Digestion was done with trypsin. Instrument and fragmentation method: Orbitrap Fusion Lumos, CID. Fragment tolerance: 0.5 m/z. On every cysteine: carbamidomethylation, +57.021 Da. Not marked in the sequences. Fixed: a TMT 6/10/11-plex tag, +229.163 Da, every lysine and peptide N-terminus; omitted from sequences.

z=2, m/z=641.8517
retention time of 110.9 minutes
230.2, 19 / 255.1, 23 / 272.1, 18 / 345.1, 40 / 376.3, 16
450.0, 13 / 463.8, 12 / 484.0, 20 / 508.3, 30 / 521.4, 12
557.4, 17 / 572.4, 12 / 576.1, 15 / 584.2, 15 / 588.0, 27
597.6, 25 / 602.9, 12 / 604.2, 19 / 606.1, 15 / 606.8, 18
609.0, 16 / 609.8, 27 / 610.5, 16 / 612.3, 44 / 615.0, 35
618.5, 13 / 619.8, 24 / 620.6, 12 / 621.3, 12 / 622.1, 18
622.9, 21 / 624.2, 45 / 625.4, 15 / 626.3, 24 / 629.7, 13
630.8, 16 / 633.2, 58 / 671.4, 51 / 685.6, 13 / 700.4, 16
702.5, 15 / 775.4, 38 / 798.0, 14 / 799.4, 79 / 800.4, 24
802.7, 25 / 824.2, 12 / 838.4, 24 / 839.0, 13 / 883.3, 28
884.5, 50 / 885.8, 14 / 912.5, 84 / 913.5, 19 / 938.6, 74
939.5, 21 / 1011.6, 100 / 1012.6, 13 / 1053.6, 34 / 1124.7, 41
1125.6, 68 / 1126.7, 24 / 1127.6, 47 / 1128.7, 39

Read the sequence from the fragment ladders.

The precursor ion (m/z 641.8517, charge 2+) has a neutral mass of 1281.689 Da.

y series, read from the C-terminus, starting from water plus a proton (19.018):
y2 272.1: +253.1 = a gap, perhaps P + R
y(n) 612.3: +340.2 = a gap, not read here
y(n) 775.4: +163.1 = Y
y(n) 938.6: +163.2 = Y
Subtract the last y ion from the whole peptide (MH+): 344.1 = D with the terminal +229.16

Starting from a proton (1.007), the b series reads from the N-terminus:
b1 345.1: +344.1 = D with the terminal +229.16
b2 508.3: +163.2 = Y
b3 671.4: +163.1 = Y
b4 799.4: +128.0 = Q
b5 912.5: +113.1 = L/I
b6 1011.6: +99.1 = V
Beyond the last b ion, up to the whole peptide (MH+, less water): 253.1 = a gap, perhaps P + R

Sequence with mass gaps: DYYQLV[253.1 Da]. Leu and Ile weigh the same, so both are written L.

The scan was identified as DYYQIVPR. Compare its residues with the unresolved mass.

Gap 253.1 -> PR (253.154)
Calculated mass 1281.692 Da; observed 1281.689 Da.

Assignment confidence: 0.99
Fragment assignments: 255.1 [y2-NH3], 272.1 [y2], 345.1 [b1], 508.3 [b2], 612.3 [y5], 633.2 [parent-H2O^2], 671.4 [b3], 775.4 [y6], 799.4 [b4], 800.4 [b4 isotope], 912.5 [b5], 913.5 [b5 isotope], 938.6 [y7], 939.5 [y7 isotope], 1011.6 [b6], 1012.6 [b6 isotope]